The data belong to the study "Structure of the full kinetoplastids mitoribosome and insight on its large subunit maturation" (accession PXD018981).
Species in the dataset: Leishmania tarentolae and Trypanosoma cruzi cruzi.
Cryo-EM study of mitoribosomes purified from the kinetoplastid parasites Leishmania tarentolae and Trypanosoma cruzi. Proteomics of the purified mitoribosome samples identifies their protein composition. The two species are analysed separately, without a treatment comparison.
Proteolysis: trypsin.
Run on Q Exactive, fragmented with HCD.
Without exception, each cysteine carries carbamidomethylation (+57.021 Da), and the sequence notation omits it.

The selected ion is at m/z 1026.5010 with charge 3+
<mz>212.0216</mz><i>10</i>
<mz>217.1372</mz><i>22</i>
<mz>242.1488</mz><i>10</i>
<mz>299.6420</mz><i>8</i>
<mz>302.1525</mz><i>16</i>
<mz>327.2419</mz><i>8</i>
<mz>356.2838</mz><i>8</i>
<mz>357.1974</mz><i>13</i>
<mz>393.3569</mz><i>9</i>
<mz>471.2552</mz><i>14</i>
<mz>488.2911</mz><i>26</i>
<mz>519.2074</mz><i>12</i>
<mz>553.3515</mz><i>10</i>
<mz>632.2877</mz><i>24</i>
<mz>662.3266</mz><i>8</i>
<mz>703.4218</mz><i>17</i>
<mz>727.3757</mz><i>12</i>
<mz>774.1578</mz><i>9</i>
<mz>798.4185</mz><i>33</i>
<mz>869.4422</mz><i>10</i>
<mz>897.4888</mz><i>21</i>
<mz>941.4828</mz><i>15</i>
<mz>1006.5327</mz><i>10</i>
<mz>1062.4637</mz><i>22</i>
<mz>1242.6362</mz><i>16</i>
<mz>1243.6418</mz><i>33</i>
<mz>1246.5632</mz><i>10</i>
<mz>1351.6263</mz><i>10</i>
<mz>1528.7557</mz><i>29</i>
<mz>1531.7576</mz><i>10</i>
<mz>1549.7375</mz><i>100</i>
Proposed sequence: IMGMQAPMKEQIAVPTSEESTDSKPLMK
Estimated confidence: strong
Also possible: none close
PTMs: none | Formula: C130H221N33O44S4 | Mass error: -4.6 ppm | Share of listed intensity explained: 57% | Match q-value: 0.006 | Protein's organism: Leishmania tarentolae
Fragment ions: 488.2911 y4+, 703.4218 y6+, 1006.5327 y9+, 1351.6263 y12+, 1549.7375 y14+, 302.1525 b3+, 632.2877 b6+, 1528.7557 b14+, 471.2552 y4-NH3+, 1531.7576 y14-H2O+, 217.1372 a2+, 242.1488 internal QI, 357.1974 internal PMK, 727.3757 internal PMKEQI